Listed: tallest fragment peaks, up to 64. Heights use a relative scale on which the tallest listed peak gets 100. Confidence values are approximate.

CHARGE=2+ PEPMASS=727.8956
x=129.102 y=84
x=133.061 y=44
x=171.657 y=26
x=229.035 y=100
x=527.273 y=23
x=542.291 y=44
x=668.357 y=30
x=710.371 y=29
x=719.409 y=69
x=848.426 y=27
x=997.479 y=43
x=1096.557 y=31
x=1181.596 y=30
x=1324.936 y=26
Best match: KENAVPATEGVLIN, probability 90%
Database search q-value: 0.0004
Observed mass: 1453.777 Da
Identified fragments:
  133.06 y1 +N
  542.29 b5
  710.37 b7 +PA
  997.48 b10 +TEG
  1096.56 b11 +V

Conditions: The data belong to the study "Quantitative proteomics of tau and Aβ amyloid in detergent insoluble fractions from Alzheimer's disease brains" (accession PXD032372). Taxon: Homo sapiens. The sample: material: frontal cortex; clinical group: Alzheimer's disease. The digest was prepared with Lys-N. Fragmentation was carried out by HCD, with Orbitrap Eclipse as the instrument.